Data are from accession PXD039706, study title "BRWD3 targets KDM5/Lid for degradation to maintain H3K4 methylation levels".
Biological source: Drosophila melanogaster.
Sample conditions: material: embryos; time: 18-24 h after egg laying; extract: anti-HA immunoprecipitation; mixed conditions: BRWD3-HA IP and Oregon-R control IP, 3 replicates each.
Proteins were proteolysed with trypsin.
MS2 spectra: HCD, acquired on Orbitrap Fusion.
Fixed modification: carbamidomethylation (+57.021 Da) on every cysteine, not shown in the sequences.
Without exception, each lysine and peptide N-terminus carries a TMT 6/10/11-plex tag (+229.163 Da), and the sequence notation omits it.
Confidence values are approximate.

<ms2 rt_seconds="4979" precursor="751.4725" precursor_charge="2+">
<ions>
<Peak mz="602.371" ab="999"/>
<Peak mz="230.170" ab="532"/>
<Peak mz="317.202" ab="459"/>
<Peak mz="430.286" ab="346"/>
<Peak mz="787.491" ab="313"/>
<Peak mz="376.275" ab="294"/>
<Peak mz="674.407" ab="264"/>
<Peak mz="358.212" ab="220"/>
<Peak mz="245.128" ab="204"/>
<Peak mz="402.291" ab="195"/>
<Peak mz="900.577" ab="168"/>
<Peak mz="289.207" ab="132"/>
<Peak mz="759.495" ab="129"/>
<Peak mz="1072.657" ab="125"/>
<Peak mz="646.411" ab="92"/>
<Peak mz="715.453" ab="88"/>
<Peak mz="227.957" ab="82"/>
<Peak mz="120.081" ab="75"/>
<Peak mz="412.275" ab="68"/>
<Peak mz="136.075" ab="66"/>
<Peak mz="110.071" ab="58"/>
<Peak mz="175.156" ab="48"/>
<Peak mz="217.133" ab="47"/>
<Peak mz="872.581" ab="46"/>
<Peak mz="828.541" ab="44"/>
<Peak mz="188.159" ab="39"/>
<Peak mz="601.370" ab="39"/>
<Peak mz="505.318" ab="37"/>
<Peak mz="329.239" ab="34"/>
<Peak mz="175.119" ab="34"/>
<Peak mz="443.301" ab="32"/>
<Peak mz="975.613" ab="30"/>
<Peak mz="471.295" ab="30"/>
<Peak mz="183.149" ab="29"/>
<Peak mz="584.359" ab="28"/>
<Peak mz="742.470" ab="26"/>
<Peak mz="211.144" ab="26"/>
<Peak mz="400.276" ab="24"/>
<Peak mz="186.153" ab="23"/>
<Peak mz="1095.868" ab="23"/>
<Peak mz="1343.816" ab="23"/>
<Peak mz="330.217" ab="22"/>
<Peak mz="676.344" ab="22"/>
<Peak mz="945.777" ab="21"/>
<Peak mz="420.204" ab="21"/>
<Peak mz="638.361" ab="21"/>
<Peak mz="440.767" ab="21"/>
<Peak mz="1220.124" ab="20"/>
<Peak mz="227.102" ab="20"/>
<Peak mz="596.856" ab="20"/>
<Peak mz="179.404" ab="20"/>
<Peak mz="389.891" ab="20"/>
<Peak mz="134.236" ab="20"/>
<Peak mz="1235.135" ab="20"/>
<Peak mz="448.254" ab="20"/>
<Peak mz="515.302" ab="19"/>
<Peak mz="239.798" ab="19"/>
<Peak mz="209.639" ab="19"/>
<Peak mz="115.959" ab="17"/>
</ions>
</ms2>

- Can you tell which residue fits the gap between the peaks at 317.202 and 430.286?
  Between the peaks lies a gap of 113.084, matching leucine or isoleucine (L/I), for which the residue mass is 113.084.

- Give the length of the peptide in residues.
  A total of 9 residues.

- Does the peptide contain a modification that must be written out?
  No reportable modification.

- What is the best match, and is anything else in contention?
  SLPFLIPEK
How sure: 0.99
Competing matches: none in contention

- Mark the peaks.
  {"602.371": "y3", "230.170": "tag ion", "317.202": "b1", "430.286": "b2", "787.491": "b5", "376.275": "y1", "674.407": "b4", "358.212": "int. LPF", "245.128": "int. PF", "402.291": "a2", "900.577": "b6", "289.207": "a1", "759.495": "a5", "1072.657": "y7", "646.411": "a4", "715.453": "y4", "120.081": "immonium F", "412.275": "b2-H2O", "217.133": "int. PF-CO", "872.581": "a6", "828.541": "y5", "505.318": "y2", "975.613": "y6", "471.295": "int. LPFL", "183.149": "int. LP-CO", "584.359": "y3-H2O", "742.470": "prec-H2O(2+)", "211.144": "int. LP", "227.102": "int. PE"}

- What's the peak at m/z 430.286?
  m/z 430.286 is due to b2, that is, the first 2 residues (SL), charge 1+.